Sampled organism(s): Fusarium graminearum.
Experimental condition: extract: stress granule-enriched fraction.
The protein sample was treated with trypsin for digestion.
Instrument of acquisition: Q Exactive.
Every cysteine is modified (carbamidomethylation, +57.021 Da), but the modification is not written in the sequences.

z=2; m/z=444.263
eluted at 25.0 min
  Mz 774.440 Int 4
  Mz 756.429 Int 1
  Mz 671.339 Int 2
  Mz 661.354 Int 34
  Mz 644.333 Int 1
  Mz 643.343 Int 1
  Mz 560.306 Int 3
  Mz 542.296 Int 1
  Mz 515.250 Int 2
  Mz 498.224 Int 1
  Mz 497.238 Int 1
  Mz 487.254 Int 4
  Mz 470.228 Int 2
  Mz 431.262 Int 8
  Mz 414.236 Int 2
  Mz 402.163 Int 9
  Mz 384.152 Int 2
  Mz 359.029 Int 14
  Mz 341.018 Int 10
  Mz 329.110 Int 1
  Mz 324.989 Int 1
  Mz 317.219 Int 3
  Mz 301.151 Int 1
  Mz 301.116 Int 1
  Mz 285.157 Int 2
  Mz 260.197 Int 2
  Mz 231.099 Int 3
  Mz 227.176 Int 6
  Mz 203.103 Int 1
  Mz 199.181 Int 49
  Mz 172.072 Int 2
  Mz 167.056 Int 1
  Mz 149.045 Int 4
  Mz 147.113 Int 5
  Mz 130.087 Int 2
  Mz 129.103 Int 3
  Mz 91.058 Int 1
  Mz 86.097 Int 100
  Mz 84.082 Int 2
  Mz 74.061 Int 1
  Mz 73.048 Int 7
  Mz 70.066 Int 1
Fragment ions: 147.113 y1, 260.197 y2, 317.219 y3, 431.262 y4, 560.306 y5, 661.354 y6, 774.440 y7, 227.176 b2, 129.103 y1-H2O, 130.087 y1-NH3, 414.236 y4-NH3, 542.296 y5-H2O, 643.343 y6-H2O, 756.429 y7-H2O, 199.181 a2, 172.072 int(NG), 203.103 int(TE-CO), 231.099 int(TE), 285.157 int(NGI), 301.116 int(ENG), 402.163 int(TENG), 74.061 imm(T), 84.082 imm(K-NH3), 86.097 imm(L/I)
Putative IDs: {"LITENGIK": "99%"}
Elemental formula: C39H70N10O13; Monoisotopic mass: 886.5124 Da; Protein: Translation initiation factor eIF2B subunit alpha (FUG_LOCUS18804, A0A2H3GVL6); Residues: 308-315; Observed mass: 886.511 Da; Order not shown by the fragments: none